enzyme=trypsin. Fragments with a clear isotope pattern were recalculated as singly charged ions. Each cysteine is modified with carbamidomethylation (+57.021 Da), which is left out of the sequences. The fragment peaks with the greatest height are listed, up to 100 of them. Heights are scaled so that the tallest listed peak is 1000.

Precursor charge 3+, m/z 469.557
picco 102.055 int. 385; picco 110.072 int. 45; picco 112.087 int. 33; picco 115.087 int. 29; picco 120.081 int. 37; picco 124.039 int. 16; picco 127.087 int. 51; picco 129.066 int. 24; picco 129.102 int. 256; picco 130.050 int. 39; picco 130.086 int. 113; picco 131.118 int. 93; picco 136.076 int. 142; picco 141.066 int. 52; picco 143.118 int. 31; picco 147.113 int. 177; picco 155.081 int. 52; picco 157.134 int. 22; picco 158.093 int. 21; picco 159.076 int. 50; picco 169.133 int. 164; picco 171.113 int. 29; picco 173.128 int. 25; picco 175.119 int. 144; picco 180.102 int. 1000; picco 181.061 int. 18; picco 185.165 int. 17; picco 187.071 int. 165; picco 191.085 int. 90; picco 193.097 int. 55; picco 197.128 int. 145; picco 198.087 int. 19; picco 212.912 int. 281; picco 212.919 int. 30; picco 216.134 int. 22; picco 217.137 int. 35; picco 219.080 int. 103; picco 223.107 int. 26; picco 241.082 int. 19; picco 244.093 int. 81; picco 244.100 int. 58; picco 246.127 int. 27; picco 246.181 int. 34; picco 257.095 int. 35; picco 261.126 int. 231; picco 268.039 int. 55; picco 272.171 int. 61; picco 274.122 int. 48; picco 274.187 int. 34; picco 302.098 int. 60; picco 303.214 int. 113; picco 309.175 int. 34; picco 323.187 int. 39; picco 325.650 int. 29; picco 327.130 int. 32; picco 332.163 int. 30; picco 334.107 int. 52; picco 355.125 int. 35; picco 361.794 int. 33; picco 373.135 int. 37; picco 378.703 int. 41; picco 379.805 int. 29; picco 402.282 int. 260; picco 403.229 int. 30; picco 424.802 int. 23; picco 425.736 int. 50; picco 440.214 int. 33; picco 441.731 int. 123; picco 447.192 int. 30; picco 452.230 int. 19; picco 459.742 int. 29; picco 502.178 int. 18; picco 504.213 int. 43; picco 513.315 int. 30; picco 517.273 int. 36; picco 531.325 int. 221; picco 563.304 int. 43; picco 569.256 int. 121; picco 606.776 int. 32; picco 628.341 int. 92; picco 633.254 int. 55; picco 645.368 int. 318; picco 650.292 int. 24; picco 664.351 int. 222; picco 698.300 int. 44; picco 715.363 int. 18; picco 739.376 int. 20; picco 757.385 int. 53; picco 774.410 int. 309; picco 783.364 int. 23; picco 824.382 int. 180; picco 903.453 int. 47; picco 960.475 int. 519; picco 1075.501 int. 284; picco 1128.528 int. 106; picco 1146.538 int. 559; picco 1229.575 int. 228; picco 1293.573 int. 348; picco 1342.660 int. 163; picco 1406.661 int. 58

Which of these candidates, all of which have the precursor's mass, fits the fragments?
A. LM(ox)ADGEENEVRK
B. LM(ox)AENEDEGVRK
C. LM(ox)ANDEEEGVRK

Answer: A
Counting the matched b and y ions gives 18 for A, 8 for B and 8 for C.

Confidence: 99%
Peak assignments: y10 (1146.54) | y8 (960.48) | immonium E (102.06) | y11 (1293.57) | y5 (645.37) | y6 (774.41) | y9 (1075.50) | y3 (402.28) | y1-H2O (129.10) | b2 (261.13) | y11-CH4SO (1229.58) | y4 (531.33) | y1 (147.11) | int(AD) (187.07) | b2-CH4SO (197.13) | b6-CH4SO (569.26) | y2 (303.21) | y1-NH3 (130.09) | y10-H2O (1128.53) | int(M(ox)A) (219.08) | y5-NH3 (628.34) | int(M(ox)A-CO) (191.09) | int(EN) (244.09) | int(DGE) (302.10) | precursor (1406.66) | b6 (633.25) | y6-NH3 (757.39) | int(M(ox)AD) (334.11) | int(AD-CO) (159.08) | y7 (903.45) | b7-CH4SO (698.30) | b5 (504.21) | y6-H2O²⁺ (378.70) | y5²⁺ (323.19) | int(EEN) (373.14) | int(EEN-H2O) (355.13) | immonium R-NH3 (112.09) | b5-CH4SO (440.21) | y4-H2O (513.32) | b3 (332.16) | b4 (447.19) | y7²⁺ (452.23) | int(EENE) (502.18)